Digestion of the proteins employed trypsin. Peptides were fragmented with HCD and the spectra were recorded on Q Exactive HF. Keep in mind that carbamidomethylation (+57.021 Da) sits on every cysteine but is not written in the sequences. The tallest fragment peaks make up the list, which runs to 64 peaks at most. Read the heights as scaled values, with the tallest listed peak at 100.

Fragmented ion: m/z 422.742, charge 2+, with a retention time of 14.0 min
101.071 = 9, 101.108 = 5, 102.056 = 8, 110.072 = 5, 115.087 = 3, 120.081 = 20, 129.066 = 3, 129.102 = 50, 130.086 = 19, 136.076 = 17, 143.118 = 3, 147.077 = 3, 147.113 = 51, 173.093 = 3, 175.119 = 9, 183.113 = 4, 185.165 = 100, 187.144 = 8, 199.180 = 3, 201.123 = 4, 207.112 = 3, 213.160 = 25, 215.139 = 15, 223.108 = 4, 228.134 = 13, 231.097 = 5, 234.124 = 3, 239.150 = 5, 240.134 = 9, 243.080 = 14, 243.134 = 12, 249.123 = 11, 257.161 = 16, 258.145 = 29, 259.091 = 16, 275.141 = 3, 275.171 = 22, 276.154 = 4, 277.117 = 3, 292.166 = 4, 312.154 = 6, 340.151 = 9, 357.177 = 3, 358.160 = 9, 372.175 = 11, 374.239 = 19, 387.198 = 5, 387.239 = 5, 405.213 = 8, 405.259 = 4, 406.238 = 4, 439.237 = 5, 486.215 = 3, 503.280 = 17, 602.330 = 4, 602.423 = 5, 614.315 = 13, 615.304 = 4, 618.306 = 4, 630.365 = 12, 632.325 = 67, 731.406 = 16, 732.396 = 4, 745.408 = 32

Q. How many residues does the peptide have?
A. 7 amino acid residues.

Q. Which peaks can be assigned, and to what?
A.
m/z 147.11: y1
m/z 275.17: y2
m/z 374.24: y3
m/z 503.28: y4
m/z 632.33: y5
m/z 745.41: y6
m/z 213.16: b2
m/z 129.10: y1-H2O
m/z 130.09: y1-NH3
m/z 257.16: y2-H2O
m/z 258.15: y2-NH3
m/z 614.32: y5-H2O
m/z 615.30: y5-NH3
m/z 185.17: a2
m/z 215.14: LE-CO internal
m/z 228.13: VQ internal
m/z 231.10: EE-CO internal
m/z 243.13: LE internal
m/z 259.09: EE internal
m/z 340.15: EEV-H2O internal
m/z 357.18: EVQ internal
m/z 358.16: EEV internal
m/z 372.18: LEE internal
m/z 101.07: imm(Q)
m/z 101.11: imm(K)
m/z 102.06: imm(E)

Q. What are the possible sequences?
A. VLEEVQK (99%)

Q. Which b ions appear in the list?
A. b2.

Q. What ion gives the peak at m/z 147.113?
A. What appears at m/z 147.113 is y1, namely the last residue (K), charge 1+.

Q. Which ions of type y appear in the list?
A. y1, y2, y3, y4, y5 and y6.

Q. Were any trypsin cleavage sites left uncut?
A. None.